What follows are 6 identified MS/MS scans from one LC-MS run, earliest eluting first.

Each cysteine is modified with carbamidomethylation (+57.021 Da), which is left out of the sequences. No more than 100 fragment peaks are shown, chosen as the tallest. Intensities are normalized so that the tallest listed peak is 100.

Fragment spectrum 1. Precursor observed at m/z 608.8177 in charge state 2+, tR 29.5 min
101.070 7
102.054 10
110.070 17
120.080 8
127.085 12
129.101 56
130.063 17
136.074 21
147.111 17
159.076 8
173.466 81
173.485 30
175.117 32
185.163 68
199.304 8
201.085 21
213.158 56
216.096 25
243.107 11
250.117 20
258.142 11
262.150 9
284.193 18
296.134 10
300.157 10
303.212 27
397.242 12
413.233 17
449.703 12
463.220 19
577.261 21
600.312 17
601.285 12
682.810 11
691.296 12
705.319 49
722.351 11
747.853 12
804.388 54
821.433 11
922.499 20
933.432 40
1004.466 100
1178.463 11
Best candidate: VLAEVQNNSSR (very high, 99%)
Labelled peaks:
- 101.070: imm. Q
- 102.054: imm. E
- 175.117: y1
- 185.163: a2
- 201.085: internal-AE
- 213.158: b2
- 243.107: internal-QN
- 262.150: y2
- 284.193: b3
- 413.233: b4
- 463.220: y4
- 577.261: y5
- 705.319: y6
- 804.388: y7
- 933.432: y8
- 1004.466: y9

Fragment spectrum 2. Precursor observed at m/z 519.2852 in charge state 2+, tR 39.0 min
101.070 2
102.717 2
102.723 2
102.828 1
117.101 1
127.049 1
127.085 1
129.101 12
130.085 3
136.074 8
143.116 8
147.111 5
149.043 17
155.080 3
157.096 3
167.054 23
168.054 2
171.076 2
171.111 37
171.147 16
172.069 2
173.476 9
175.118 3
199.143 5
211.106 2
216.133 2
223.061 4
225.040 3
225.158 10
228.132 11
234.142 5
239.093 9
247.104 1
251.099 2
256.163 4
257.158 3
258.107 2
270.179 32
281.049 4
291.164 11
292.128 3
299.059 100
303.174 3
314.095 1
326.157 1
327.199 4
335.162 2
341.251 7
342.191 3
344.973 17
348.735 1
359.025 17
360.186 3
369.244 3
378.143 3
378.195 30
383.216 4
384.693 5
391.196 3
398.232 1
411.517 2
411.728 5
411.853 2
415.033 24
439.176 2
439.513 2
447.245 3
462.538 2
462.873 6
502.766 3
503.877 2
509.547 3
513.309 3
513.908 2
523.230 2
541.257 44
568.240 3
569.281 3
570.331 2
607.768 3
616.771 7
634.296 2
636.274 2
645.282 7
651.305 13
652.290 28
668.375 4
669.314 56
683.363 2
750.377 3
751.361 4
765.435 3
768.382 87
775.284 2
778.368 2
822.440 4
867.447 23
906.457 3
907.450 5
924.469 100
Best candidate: IGVVQYSGSK (very high, 99%)
Labelled peaks:
- 101.070: imm. Q
- 129.101: y1-H2O
- 130.085: y1-NH3
- 136.074: imm. Y
- 143.116: a2
- 147.111: y1
- 157.096: internal-GV
- 171.111: b2
- 171.147: internal-VV-CO
- 199.143: internal-VV
- 216.133: y2-H2O
- 228.132: internal-VQ
- 234.142: y2
- 251.099: internal-YS
- 256.163: internal-GVV
- 270.179: b3
- 291.164: y3
- 292.128: internal-QY
- 326.157: y6-H2O^2
- 327.199: internal-VVQ
- 335.162: y6^2
- 341.251: a4
- 360.186: y4-H2O
- 369.244: b4
- 378.195: y4
- 384.693: y7^2
- 391.196: internal-VQY
- 541.257: y5
- 651.305: y6-H2O
- 652.290: y6-NH3
- 669.314: y6
- 750.377: y7-H2O
- 751.361: y7-NH3
- 768.382: y7
- 867.447: y8
- 906.457: y9-H2O
- 907.450: y9-NH3
- 924.469: y9

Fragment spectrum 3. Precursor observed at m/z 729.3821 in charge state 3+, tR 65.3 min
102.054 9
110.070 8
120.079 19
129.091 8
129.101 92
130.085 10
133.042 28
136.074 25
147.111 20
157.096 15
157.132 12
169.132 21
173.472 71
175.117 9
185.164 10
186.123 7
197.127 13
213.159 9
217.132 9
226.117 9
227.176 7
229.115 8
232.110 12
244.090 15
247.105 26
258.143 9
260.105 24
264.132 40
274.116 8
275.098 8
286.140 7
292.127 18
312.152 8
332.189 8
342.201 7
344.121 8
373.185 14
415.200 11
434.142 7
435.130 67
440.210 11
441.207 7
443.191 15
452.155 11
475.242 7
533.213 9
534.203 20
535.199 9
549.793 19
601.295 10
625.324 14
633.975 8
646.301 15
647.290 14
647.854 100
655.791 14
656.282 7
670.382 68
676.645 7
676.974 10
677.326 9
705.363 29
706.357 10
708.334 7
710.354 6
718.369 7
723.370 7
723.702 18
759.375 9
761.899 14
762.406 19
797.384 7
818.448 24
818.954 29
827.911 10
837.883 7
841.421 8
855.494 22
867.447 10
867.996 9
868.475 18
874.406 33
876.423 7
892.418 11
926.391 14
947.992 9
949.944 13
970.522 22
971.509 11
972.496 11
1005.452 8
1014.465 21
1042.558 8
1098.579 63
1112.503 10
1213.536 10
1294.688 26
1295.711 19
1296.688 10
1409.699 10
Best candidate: QYCVILDPVGADGKPQLGQK (very high, 99%)
Labelled peaks:
- 129.101: y1-H2O
- 130.085: y1-NH3
- 133.042: imm. C(cam)
- 136.074: imm. Y
- 147.111: y1
- 157.096: internal-VG
- 169.132: internal-PV-CO
- 185.164: internal-VI-CO
- 186.123: internal-GK
- 197.127: internal-PV
- 213.159: internal-VI
- 226.117: internal-PQ
- 227.176: internal-IL
- 229.115: internal-LD
- 232.110: internal-CV-CO
- 244.090: internal-GAD
- 258.143: y2-NH3
- 260.105: internal-CV
- 264.132: a2
- 274.116: b2-H2O
- 275.098: b2-NH3
- 292.127: b2
- 312.152: internal-DPV
- 332.189: y3
- 342.201: internal-ILD
- 373.185: internal-CVI
- 434.142: b3-H2O
- 435.130: b3-NH3
- 440.210: internal-PVGAD
- 452.155: b3
- 533.213: b4-H2O
- 549.793: y11^2
- 646.301: b5-H2O
- 647.854: y13^2
- 670.382: y6
- 705.363: y14^2
- 723.370: parent-H2O^3
- 723.702: parent-NH3^3
- 759.375: b6-H2O
- 761.899: y15^2
- 762.406: y15^2 13C
- 818.448: y16^2
- 818.954: y16^2 13C
- 855.494: y8
- 874.406: b7-H2O
- 892.418: b7
- 947.992: y18^2
- 970.522: y9
- 1098.579: y11
- 1294.688: y13

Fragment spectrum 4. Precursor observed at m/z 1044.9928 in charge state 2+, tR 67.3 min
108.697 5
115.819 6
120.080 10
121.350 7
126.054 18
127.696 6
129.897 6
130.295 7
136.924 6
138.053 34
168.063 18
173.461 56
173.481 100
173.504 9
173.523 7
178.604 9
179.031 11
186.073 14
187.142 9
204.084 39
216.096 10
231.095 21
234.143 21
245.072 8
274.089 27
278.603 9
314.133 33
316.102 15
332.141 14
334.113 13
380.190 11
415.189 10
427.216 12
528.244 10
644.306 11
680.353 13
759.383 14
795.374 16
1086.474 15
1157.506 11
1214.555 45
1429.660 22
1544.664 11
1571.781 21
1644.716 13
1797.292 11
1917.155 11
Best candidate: TETITNSQGAYQDAFDISK (high, 90%)
Labelled peaks:
- 120.080: imm. F
- 231.095: b2
- 234.143: y2
- 314.133: b3-H2O
- 332.141: b3
- 427.216: b4-H2O
- 680.353: y6
- 795.374: y7
- 1214.555: y11
- 1429.660: y13
- 1644.716: y15

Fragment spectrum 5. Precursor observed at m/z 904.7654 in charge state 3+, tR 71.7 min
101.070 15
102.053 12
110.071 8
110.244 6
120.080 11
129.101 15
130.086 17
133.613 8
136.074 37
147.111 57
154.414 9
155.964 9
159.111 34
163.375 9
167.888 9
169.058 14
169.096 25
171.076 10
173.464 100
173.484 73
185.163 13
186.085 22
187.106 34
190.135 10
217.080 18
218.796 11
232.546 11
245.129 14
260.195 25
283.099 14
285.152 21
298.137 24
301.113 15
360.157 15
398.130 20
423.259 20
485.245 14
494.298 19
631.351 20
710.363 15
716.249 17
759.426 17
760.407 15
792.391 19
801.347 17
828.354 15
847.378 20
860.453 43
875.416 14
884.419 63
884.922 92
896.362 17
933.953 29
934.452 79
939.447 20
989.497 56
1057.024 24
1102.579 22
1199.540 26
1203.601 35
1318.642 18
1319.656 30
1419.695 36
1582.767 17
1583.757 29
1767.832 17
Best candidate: VSEGNDMLVGQYTDTLETQHAYIK (very high, 99%)
Labelled peaks:
- 101.070: imm. Q
- 102.053: imm. E
- 110.071: imm. H
- 129.101: y1-H2O
- 130.086: y1-NH3
- 136.074: imm. Y
- 147.111: y1
- 159.111: a2
- 169.096: b2-H2O
- 186.085: internal-GQ
- 187.106: b2
- 217.080: internal-SE
- 245.129: internal-ML
- 260.195: y2
- 283.099: internal-EGN-H2O
- 285.152: internal-VGQ
- 298.137: b3-H2O
- 301.113: internal-EGN
- 360.157: internal-DML
- 423.259: y3
- 485.245: internal-HAYI
- 494.298: y4
- 631.351: y5
- 710.363: y12^2
- 716.249: b7-NH3
- 759.426: y6
- 828.354: b8-H2O
- 860.453: y7
- 875.416: y15-H2O^2
- 884.419: y15^2
- 884.922: y15^2 13C
- 933.953: y16^2
- 989.497: y8
- 1102.579: y9
- 1318.642: y11
- 1419.695: y12
- 1582.767: y13
- 1583.757: y13 13C
- 1767.832: y15

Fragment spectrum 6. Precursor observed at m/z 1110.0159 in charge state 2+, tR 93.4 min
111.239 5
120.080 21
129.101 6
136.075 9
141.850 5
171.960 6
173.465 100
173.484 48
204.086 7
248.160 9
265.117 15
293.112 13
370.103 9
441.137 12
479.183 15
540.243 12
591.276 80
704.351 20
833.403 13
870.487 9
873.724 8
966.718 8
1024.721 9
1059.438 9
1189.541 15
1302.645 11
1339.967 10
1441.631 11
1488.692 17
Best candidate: EYFGAYGEIENIELPMDTK (high, 90%)
Labelled peaks:
- 120.080: imm. F
- 129.101: y1-H2O
- 136.075: imm. Y
- 248.160: y2
- 265.117: a2
- 293.112: b2
- 479.183: b4-H2O
- 591.276: y5
- 704.351: y6
- 833.403: y7
- 1302.645: y11
- 1488.692: y13

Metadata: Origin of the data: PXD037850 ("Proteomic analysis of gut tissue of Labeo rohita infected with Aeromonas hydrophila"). The sample originates from Labeo rohita. Proteomic comparison of intestine tissue of Labeo rohita (rohu) infected with Aeromonas hydrophila versus PBS-injected controls, sampled 48 hours after challenge. Label-free discovery proteomics on four pooled samples per group, with targeted SRM validation. Experimental condition: material: intestine tissue; treatment: vehicle (PBS injection); time: 48 hours post infection. Digestion enzyme: trypsin. Spectra were acquired by HCD fragmentation; the instrument was Orbitrap Fusion.